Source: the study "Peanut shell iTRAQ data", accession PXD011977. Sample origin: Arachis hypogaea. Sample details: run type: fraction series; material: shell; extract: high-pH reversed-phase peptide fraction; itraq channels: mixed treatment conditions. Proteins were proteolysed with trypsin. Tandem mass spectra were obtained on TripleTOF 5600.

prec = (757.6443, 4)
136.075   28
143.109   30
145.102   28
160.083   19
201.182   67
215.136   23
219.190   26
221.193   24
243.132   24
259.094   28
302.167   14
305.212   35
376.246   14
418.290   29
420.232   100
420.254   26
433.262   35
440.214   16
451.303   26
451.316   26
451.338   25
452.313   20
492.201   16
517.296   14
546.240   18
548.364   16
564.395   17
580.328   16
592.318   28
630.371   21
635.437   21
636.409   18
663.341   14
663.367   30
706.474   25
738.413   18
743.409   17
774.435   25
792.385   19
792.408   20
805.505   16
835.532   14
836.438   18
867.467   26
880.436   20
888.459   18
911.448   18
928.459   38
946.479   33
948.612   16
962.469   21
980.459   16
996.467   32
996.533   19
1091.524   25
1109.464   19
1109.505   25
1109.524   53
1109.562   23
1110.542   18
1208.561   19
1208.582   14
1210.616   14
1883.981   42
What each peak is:
| m/z | ion |
|---|---|
| 451.316 | y1 |
| 564.395 | y2 |
| 948.612 | y5 |
| 1883.981 | y13 |
| 420.232 | b1 |
| 517.296 | b2 |
| 630.371 | b3 |
| 946.479 | b6 |
| 928.459 | b6-18 |
| 1109.562 | b17-18(2+) |
| 440.214 | internal PLND |
| 136.075 | imm(Y) |
| 305.212 | cleaved tag |
Proposed peptides:
  (itraq8)-DPLNDSVVPDGFQEYVRPMLK(itraq8)	fairly confident, 90%
Chemical formula: C122[13C]14H215N33[15N]2O40S; Calculated monoisotopic mass: 3026.5997 Da; Error: -17.0 ppm; Matched intensity: 26%; Observed mass: 3026.548 Da
Probably mixed in: (itraq8)-ATDAESTEVILEAALK(itraq8), 3+, precursor 757.08. Ions: b3 592.318, y3 635.437, y4 706.474, b8 1109.524, b9 1208.582